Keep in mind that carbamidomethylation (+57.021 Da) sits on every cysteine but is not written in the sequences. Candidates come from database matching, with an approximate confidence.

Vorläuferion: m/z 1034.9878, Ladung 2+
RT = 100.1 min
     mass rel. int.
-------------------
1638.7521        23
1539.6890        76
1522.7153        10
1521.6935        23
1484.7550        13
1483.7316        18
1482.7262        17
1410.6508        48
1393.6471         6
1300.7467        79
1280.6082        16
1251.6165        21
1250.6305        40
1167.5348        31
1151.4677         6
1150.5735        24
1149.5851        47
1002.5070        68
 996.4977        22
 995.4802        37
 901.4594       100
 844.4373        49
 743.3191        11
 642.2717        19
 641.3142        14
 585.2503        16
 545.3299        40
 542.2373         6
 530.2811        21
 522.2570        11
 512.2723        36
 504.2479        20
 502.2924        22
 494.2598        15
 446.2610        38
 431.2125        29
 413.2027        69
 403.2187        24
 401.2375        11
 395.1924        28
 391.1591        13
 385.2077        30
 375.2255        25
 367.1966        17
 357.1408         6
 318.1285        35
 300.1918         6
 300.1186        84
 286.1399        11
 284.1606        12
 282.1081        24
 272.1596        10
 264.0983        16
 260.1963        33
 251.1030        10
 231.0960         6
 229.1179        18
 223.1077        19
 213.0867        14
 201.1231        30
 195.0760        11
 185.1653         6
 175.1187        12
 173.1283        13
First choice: ETSLVECTFTGPSDVADLK
Assignment confidence: near certain, 99%
Other contenders: none close
PTMs: only the fixed ones
Intensity explained: 63%
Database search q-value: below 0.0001
Organism: Ruegeria pomeroyi
Residues the ladder does not order: E1-T2, P12-D14, L18-K19
Annotation: 173.1283 (SL-CO internal), 201.1231 (SL internal), 213.0867 (b2-H2O), 229.1179 (VE internal), 231.0960 (b2), 260.1963 (y2), 286.1399 (DVA internal), 300.1186 (b3-H2O), 300.1918 (SLV internal), 318.1285 (b3), 357.1408 (GPSD internal), 375.2255 (y3), 401.2375 (TSLV internal), 403.2187 (a4), 413.2027 (b4-H2O), 431.2125 (b4), 446.2610 (y4), 512.2723 (b5-H2O), 530.2811 (b5), 545.3299 (y5), 585.2503 (PSDVAD internal), 641.3142 (b6-H2O), 844.4373 (y8), 901.4594 (y9), 1002.5070 (y10), 1149.5851 (y11), 1250.6305 (y12), 1410.6508 (y13), 1521.6935 (y14-H2O), 1539.6890 (y14), 1638.7521 (y15)

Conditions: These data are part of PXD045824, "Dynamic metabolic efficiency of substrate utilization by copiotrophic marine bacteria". The study's record names Alteromonas macleodii and Ruegeria pomeroyi DSS-3. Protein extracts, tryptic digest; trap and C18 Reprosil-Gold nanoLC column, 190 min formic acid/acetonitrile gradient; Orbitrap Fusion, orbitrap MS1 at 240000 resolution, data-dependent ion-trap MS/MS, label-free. The digestion used trypsin. The instrument used was Orbitrap Fusion.